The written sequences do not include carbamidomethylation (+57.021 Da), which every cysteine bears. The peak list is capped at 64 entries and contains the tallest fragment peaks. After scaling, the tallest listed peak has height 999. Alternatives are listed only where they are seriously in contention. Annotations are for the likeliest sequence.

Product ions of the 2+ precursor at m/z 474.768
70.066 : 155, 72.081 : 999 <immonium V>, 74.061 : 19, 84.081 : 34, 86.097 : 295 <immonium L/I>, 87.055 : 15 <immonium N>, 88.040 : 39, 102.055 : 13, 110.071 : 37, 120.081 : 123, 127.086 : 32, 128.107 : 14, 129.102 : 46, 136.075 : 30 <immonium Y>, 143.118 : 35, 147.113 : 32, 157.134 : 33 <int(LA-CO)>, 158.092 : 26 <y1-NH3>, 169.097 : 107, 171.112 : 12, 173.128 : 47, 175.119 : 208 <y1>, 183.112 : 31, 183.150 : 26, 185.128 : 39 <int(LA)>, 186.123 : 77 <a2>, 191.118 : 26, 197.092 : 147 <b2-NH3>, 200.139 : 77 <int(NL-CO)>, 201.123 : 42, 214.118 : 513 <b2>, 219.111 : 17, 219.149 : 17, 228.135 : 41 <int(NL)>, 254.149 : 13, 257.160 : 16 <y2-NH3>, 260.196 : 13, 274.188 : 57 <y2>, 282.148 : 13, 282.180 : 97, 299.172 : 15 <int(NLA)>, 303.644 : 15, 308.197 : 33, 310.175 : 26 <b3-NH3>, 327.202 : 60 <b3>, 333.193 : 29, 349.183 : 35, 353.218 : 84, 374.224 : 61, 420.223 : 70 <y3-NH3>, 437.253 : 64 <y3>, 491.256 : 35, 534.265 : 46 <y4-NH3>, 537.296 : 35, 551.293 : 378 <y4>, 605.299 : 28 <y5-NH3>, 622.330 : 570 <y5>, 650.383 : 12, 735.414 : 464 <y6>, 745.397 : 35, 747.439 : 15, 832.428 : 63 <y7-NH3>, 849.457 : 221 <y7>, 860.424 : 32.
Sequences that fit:
* VNLANYVR (0.99)
Modifications: none
Formula: C42H69N13O12
Calculated mass: 947.5189 Da
Matched intensity: 76%
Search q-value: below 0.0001
Neutral mass: 947.521 Da

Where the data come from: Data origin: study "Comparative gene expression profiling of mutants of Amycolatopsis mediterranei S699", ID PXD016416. Origin (species): Amycolatopsis mediterranei S699. The digesting enzyme was trypsin. Spectrometer: Q Exactive.